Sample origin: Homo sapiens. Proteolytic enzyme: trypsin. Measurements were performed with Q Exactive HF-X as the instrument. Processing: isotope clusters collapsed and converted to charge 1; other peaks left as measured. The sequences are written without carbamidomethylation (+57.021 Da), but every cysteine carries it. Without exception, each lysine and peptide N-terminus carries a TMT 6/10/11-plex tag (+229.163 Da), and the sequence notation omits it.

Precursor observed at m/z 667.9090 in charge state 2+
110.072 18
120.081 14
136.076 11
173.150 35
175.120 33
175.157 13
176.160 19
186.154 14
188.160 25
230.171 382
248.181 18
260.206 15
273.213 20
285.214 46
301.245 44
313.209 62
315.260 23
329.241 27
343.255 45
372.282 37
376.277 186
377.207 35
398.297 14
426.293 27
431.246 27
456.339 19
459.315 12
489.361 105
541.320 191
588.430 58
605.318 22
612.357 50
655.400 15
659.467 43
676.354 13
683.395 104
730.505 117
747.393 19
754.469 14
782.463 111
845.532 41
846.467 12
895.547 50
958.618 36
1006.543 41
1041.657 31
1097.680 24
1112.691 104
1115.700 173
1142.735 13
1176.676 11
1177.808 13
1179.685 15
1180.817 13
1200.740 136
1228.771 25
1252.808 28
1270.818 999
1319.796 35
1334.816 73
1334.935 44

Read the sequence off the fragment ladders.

The precursor's neutral mass is 1333.803 Da, given m/z 667.9090 and charge 2+.

Here is the y series, read from the C-terminus and starting from water plus a proton (19.018):
y1 376.277: +357.259 = K(+229.16)
y2 489.361: +113.084 = L/I
y3 588.430: +99.069 = V
y4 659.467: +71.037 = A
y5 730.505: +71.038 = A
y6 845.532: +115.027 = D
y7 958.618: +113.086 = L/I
From the final y ion to the full peptide (MH+): 376.19 = M(+15.99) with the terminal +229.16

b ions in order from the N-terminus, measured from a proton (1.007):
b1 377.207: +376.200 = M(+15.99) with the terminal +229.16
b3 605.318: +228.111 = a gap that may be D + L/I, or E + V, or M + P (this step gives no order)
b4 676.354: +71.036 = A
b5 747.393: +71.039 = A
b6 846.467: +99.074 = V
From the final b ion to the full peptide (MH+, water subtracted): 470.33 = a gap that may be K(+229.16) + L/I (this step gives no order)

The peptide in the match is M[+15.9949]LDAAVIK, at 1333.805 Da by calculation. The masses do not tell L from I, so that choice is not read from the ladders.

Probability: 0.99
Ions assigned: 376.277 -> y1+ | 489.361 -> y2+ | 588.430 -> y3+ | 659.467 -> y4+ | 730.505 -> y5+ | 845.532 -> y6+ | 958.618 -> y7+ | 377.207 -> b1+ | 605.318 -> b3+ | 676.354 -> b4+ | 747.393 -> b5+ | 846.467 -> b6+ | 426.293 -> b2-CH4SO+ | 541.320 -> b3-CH4SO+ | 612.357 -> b4-CH4SO+ | 683.395 -> b5-CH4SO+ | 782.463 -> b6-CH4SO+ | 895.547 -> b7-CH4SO+ | 1334.816 -> p+ | 230.171 -> tag ion